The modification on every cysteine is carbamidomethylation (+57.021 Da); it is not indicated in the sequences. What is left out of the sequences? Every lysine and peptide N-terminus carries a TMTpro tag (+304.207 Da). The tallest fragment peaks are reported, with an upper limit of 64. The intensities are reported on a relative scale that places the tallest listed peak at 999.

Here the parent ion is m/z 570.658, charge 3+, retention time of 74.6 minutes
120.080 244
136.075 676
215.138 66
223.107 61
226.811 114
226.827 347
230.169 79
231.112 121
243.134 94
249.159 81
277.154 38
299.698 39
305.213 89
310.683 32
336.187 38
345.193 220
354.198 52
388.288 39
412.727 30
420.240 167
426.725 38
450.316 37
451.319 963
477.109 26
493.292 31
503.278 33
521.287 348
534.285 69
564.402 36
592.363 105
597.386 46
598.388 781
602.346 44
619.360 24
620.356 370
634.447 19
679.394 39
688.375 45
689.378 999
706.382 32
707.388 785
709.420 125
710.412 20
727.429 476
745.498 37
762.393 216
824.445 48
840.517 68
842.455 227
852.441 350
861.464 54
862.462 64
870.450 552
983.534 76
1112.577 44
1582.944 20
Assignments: 120.08 (imm(F)), 136.08 (imm(Y)), 215.14 (LE-CO internal), 243.13 (LE internal), 249.16 (YL-CO internal), 277.15 (YL internal), 299.70 (y2++), 305.21 (tag ion), 420.24 (b1), 451.32 (y1), 493.29 (a2), 503.28 (b2-H2O), 521.29 (b2), 592.36 (a3), 598.39 (y2), 602.35 (b3-H2O), 620.36 (b3), 679.39 (a4), 689.38 (b4-H2O), 707.39 (b4), 709.42 (y3-H2O), 727.43 (y3), 840.52 (y4), 842.46 (a5), 852.44 (b5-H2O), 870.45 (b5), 983.53 (b6), 1112.58 (b7)
Best hit: DTVSYLEFK [99%]
Mods: only the fixed ones
Formula: C67[13C]14H126N12[15N]4O23
Calculated monoisotopic mass: 1708.9533 Da
Share of listed intensity explained: 80%
Protein's organism: Bdellovibrio bacteriovorus
Neutral mass: 1708.952 Da
Order not shown by the fragments: none

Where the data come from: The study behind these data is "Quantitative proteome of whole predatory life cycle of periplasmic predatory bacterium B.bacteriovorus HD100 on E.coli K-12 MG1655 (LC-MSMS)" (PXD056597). Sampled organism(s): Bdellovibrio bacteriovorus HD100. Enzymatic digestion was performed using trypsin. MS instrument: Orbitrap Fusion Lumos.